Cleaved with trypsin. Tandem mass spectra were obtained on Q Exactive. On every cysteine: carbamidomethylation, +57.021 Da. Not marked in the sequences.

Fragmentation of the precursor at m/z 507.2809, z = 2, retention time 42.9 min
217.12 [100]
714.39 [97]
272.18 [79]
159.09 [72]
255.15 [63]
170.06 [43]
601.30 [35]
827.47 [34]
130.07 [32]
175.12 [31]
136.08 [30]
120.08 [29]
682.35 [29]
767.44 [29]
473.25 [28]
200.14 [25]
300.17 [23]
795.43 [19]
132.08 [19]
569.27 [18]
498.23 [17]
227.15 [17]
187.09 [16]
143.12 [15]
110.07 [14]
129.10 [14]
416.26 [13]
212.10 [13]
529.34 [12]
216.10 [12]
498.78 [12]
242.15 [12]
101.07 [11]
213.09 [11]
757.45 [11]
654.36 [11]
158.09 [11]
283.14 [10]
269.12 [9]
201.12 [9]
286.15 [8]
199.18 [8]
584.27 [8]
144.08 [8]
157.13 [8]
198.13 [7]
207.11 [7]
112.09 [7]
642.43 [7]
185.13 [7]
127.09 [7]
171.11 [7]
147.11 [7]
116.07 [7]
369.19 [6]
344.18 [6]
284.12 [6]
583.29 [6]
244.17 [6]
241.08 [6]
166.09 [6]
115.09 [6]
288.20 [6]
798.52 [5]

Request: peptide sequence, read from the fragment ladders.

At charge 2+, a precursor m/z of 507.2809 gives a neutral mass of 1012.547 Da.

y ladder from the C-terminus, baseline water + proton = 19.018:
y1 175.12: +156.10 = R
y2 272.18: +97.06 = P
y4 473.25: +201.07 = possibly N + S
y5 601.30: +128.05 = Q
y6 714.39: +113.09 = L/I
y7 827.47: +113.08 = L/I
Final y -> MH+: 186.08 = W

Reading, N- to C-terminus: WLLQ{201.07}PR (unresolved stretches are given as masses). Leu and Ile weigh the same, so both are written L.

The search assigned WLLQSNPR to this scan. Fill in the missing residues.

- SN: calculated 201.075, observed 201.07
Its calculated mass is 1012.545 Da, and the precursor gives 1012.547.

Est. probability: 0.99
Assignments: Imm-Q = 101.07; Imm-R-17 = 112.09; y1-17 = 158.09; Imm-W = 159.09; y1 = 175.12; y2-17 = 255.15; y2 = 272.18; b2 = 300.17; y3-17 = 369.19; y4 = 473.25; y5-18 = 583.29; y5-17 = 584.27; y5 = 601.30; y6 = 714.39; y7 = 827.47